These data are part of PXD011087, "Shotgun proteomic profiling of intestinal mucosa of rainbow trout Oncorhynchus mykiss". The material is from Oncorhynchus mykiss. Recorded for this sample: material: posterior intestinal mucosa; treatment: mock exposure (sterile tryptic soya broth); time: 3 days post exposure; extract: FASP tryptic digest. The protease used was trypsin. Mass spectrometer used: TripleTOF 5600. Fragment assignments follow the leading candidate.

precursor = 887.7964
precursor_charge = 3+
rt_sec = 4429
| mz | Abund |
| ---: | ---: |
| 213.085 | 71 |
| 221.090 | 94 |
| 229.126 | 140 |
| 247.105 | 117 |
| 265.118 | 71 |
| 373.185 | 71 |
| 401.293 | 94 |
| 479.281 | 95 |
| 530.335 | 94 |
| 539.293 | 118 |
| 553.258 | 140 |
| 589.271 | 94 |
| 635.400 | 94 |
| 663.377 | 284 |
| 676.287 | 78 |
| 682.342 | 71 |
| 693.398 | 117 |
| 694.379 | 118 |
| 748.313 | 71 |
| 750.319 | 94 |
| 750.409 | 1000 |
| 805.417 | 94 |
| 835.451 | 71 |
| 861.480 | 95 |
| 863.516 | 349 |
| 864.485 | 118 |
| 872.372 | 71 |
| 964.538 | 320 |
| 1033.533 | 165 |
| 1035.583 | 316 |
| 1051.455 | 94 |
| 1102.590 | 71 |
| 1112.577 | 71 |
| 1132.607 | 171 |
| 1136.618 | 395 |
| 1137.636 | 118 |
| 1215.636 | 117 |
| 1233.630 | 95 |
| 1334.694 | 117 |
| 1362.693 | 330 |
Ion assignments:
- y3 +LLR, 401.29
- y4 +E, 530.34
- y5 +Y, 693.40
- y6 +G, 750.41
- y8 +TI, 964.54
- y9 +A, 1035.58
- y10 +T, 1136.62
- b6, 663.38
- b8 +PT, 861.48
- b10 +GD, 1033.53
- b11 +V, 1132.61
- b12 +T, 1233.63
- b13 +E, 1362.69
- b12-H2O, 1215.64
- a13, 1334.69
- int. GY, 221.09
- int. YT, 265.12
Best hit: LAVELHPTGDVTEYTATIGYELLR
Match probability: 99%
Mods: none; Explained intensity: 61%; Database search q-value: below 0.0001; Neutral mass: 2660.367 Da; Residues the ladder does not order: L1-H6, P7-T8, G9-D10, T17-I18, L22-R24